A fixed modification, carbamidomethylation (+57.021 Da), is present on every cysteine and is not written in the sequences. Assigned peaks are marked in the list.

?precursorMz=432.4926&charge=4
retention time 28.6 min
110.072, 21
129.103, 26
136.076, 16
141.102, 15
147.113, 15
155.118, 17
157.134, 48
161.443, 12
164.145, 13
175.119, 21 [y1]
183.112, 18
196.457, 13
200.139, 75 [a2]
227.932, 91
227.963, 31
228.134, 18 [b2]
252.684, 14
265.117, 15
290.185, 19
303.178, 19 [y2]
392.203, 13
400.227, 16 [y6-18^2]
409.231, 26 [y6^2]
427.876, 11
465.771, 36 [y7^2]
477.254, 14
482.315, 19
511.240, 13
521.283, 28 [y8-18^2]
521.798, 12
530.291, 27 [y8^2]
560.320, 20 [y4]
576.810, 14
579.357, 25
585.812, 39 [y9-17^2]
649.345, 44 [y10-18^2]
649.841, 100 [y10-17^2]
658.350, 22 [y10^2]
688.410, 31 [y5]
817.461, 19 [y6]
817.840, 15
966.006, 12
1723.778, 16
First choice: NIAIQQELEKEKQR (0.99)
Mods: none | Formula: C73H127N23O25 | Share of listed intensity explained: 50% | Bond coverage: 9 of 13 | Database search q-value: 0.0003 | From protein: STAM-binding protein (Stambp, Q9CQ26)

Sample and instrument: Species listed for the study: Mus musculus and Heterocephalus glaber. Proteins were cut into peptides with trypsin. Acquisition: HCD on Orbitrap Exploris 480.